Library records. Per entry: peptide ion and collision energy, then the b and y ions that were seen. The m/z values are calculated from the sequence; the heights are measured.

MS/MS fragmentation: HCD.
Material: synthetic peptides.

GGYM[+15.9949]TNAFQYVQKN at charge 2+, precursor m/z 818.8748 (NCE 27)
115.050 1 b(2)
133.061 4 y(1)
261.156 100 y(2)
278.114 57 b(3)
389.214 69 y(3)
425.149 41 b(4)
488.283 50 y(4)
526.197 14 b(5)
556.280 1 y(9)^2
640.240 5 b(6)
651.346 56 y(5)
680.322 8 y(11)^2
711.277 16 b(7)
752.848 7 b(13)^2
761.853 6 y(12)^2
779.405 30 y(6)
790.364 1 y(13)^2
858.345 9 b(8)
926.473 53 y(7)
986.404 10 b(9)
997.510 33 y(8)
1111.553 32 y(9)
1149.467 11 b(10)
1212.601 43 y(10)
1248.535 13 b(11)
1359.636 7 y(11)
1376.594 6 b(12)

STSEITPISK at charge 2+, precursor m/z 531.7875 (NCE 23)
147.113 2 y(1)
189.087 49 b(2)
234.145 6 y(2)
276.119 2 b(3)
329.710 1 y(6)^2
347.229 1 y(3)
394.232 1 y(7)^2
405.162 13 b(4)
437.748 23 y(8)^2
444.282 23 y(4)
488.271 7 y(9)^2
518.246 8 b(5)
545.329 43 y(5)
619.293 4 b(6)
658.413 46 y(6)
716.346 1 b(7)
787.456 23 y(7)
829.430 2 b(8)
874.488 100 y(8)
916.462 1 b(9)

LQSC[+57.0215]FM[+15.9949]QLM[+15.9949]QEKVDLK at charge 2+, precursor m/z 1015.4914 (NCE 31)
147.113 40 y(1)
242.150 79 b(2)
260.197 100 y(2)
329.182 17 b(3)
375.224 60 y(3)
474.292 39 y(4)
489.213 6 b(4)
602.387 37 y(5)
697.855 7 y(11)^2
731.430 17 y(6)
783.316 13 b(6)
851.404 14 y(13)^2
859.488 20 y(7)
885.897 8 b(14)^2
894.920 34 y(14)^2
958.949 5 y(15)^2
1006.524 49 y(8)
1024.459 7 b(8)
1119.608 24 y(9)
1247.666 16 y(10)
1394.702 13 y(11)
1541.770 8 y(12)
1770.786 11 b(14)
1788.833 12 y(14)

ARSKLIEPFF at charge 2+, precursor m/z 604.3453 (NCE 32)
166.086 11 y(1)
228.146 2 b(2)
313.155 25 y(2)
335.224 2 b(6)^2
399.745 6 b(7)^2
410.207 38 y(3)
443.272 9 b(4)
448.272 30 b(8)^2
521.806 23 b(9)^2
539.250 3 y(4)
556.357 9 b(5)
669.441 21 b(6)
798.483 100 b(7)
1042.604 4 b(9)

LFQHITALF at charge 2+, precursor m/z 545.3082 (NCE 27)
166.086 93 y(1)
261.160 5 b(2)
279.170 31 y(2)
350.207 1 y(3)
370.708 3 b(6)^2
406.227 11 b(7)^2
462.769 3 b(8)^2
526.277 9 b(4)
639.361 19 b(5)
701.398 2 y(6)
740.409 14 b(6)
811.446 100 b(7)
829.457 5 y(7)
924.530 61 b(8)
976.525 2 y(8)

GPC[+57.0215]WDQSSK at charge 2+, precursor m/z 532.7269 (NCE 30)
147.113 10 y(1)
155.081 38 b(2)
234.145 12 y(2)
315.112 52 b(3)
321.177 18 y(3)
449.235 23 y(4)
455.690 14 y(7)^2
501.191 3 b(4)
504.216 66 y(8)^2
564.262 53 y(5)
616.218 5 b(5)
744.277 1 b(6)
750.342 100 y(6)
831.309 1 b(7)
910.372 99 y(7)

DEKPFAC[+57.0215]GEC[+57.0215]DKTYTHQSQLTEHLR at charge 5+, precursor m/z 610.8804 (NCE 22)
175.119 10 y(1)
213.135 21 y(3)^2
245.077 43 b(2)
277.656 7 y(4)^2
288.203 16 y(2)
328.180 14 y(5)^2
344.669 17 b(6)^2
373.172 33 b(3)
416.886 24 y(10)^3
424.684 16 b(7)^2
425.262 43 y(3)
492.267 32 y(8)^2
517.716 19 b(9)^2
554.305 45 y(4)
556.296 62 y(9)^2
617.293 25 b(5)
619.646 18 y(15)^3
624.826 25 y(10)^2
647.270 39 b(16)^3
655.352 30 y(5)
672.990 54 y(16)^3
688.330 36 b(6)
689.956 26 b(17)^3
735.011 100 y(18)^3
761.653 36 b(19)^3
788.355 44 y(19)^3
799.348 28 b(20)^3
812.034 24 y(20)^3
848.361 13 b(7)
876.044 16 b(22)^3

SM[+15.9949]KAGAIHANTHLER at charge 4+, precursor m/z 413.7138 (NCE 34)
175.119 75 y(1)
235.075 13 b(2)
277.656 16 y(4)^2
304.162 21 y(2)
326.502 60 y(8)^3
406.883 17 y(11)^3
417.246 100 y(3)
420.720 42 y(7)^2
430.562 45 y(12)^3
473.260 32 y(13)^3
489.249 97 y(8)^2
545.791 19 y(9)^2
549.772 24 b(11)^2
554.305 40 y(4)
609.821 22 y(11)^2
645.339 54 y(12)^2
655.352 27 y(5)
769.395 34 y(6)
840.432 54 y(7)

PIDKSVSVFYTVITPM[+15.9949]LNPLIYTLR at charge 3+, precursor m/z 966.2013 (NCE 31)
175.119 38 y(1)
211.144 17 b(2)
288.203 8 y(2)
326.171 17 b(3)
389.251 11 y(3)
454.266 11 b(4)
487.271 10 b(9)^2
541.298 8 b(5)
552.314 26 y(4)
568.803 10 b(10)^2
619.327 37 b(11)^2
625.352 7 y(10)^2
640.366 11 b(6)
665.398 14 y(5)
673.879 67 y(11)^2
724.403 14 y(12)^2
727.398 10 b(7)
775.927 11 b(14)^2
826.467 19 b(8)
875.535 64 y(7)
973.535 18 b(9)
989.578 30 y(8)
1102.662 20 y(9)
1237.646 18 b(11)
1336.715 16 b(12)
1346.750 100 y(11)
1447.798 33 y(12)
1449.799 10 b(13)

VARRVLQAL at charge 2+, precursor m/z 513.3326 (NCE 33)
132.102 97 y(1)
171.113 17 b(2)
203.139 100 y(2)
291.695 10 b(5)^2
327.214 14 b(3)
331.198 18 y(3)
348.237 81 b(6)^2
412.267 91 b(7)^2
428.280 16 y(7)^2
444.282 11 y(4)
447.785 58 b(8)^2
463.798 23 y(8)^2
483.315 20 b(4)
582.383 6 b(5)
695.468 14 b(6)
699.451 24 y(6)